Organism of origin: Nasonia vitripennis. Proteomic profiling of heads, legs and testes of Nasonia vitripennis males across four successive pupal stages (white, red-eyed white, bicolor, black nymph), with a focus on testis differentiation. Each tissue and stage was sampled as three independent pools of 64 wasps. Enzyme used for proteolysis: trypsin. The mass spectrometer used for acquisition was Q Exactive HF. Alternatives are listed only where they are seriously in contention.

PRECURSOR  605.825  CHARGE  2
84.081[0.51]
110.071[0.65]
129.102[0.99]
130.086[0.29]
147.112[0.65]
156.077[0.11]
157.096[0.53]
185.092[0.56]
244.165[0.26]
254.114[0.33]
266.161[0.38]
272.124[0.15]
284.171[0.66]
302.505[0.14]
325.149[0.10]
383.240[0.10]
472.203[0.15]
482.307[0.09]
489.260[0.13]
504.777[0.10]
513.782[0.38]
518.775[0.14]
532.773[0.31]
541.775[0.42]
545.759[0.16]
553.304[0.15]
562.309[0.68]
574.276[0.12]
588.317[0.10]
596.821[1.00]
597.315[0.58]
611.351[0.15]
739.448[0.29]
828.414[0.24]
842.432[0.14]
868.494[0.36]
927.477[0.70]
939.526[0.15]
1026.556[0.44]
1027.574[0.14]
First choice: SPSAEKEVVHK
Assignment confidence: 99%
Modified residues: none
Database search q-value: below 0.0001
Order taken from the database: none
Fragment matches: 596.821 = parent-H2O++, 129.102 = y1-H2O, 927.477 = b9, 562.309 = y10++, 284.171 = y2, 147.112 = y1, 110.071 = H immonium, 597.315 = parent-NH3++, 185.092 = b2, 157.096 = a2, 84.081 = K-NH3 immonium, 1026.556 = y9, 513.782 = y9++, 266.161 = y2-H2O, 868.494 = y7, 254.114 = b3-H2O, 532.773 = b10++, 130.086 = y1-NH3, 739.448 = y6, 828.414 = b8, 553.304 = y10-H2O++, 611.351 = y5, 939.526 = y8, 272.124 = b3, 472.203 = b5, 383.240 = y3, 504.777 = y9-H2O++, 325.149 = b4-H2O, 482.307 = y4